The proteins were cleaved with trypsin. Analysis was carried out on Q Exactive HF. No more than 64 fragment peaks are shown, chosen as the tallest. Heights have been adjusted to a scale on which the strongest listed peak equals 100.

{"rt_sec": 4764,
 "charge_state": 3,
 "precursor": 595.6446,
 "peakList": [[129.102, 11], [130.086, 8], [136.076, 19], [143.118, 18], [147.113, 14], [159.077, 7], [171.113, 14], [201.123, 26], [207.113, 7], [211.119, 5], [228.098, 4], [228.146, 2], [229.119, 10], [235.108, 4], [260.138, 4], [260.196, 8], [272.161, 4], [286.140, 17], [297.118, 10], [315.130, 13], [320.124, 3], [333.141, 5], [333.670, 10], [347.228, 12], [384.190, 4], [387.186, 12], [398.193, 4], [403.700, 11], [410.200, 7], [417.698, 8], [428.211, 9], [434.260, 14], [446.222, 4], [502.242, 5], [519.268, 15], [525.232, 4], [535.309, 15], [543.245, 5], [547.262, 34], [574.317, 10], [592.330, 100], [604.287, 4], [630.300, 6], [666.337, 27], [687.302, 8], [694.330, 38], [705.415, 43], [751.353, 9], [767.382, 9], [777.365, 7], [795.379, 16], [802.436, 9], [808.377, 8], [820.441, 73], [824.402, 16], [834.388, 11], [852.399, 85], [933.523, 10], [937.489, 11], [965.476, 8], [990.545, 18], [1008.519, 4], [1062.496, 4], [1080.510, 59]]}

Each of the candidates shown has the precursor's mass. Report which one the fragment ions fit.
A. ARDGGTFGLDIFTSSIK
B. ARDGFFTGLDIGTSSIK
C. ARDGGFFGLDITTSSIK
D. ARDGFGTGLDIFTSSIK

B, ARDGFFTGLDIGTSSIK.

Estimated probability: 99%
Assignments: y6 = 592.330, b8 = 852.399, y8 = 820.441, b10 = 1080.510, y7 = 705.415, b6 = 694.330, b5 = 547.262, a6 = 666.337, SI internal = 201.123, GL-CO internal = 143.118, y10 = 990.545, GLD internal = 286.140, b7 = 795.379, a8 = 824.402, a5 = 519.268, y5 = 535.309, y4 = 434.260, y1 = 147.113, GL internal = 171.113, y3 = 347.228, TGLD internal = 387.186, b8-H2O = 834.388, y1-H2O = 129.102, a9 = 937.489, LD internal = 229.119, y6-H2O = 574.317, y9 = 933.523, y8-H2O = 802.436, a7 = 767.382, y1-NH3 = 130.086, b9 = 965.476, y2 = 260.196, b8-H2O²⁺ = 417.698, TG internal = 159.077, b7-H2O = 777.365, GTSS internal = 333.141, b2-NH3 = 211.119, b7²⁺ = 398.193, TGL internal = 272.161, b10-H2O = 1062.496, DGF internal = 320.124, b2 = 228.146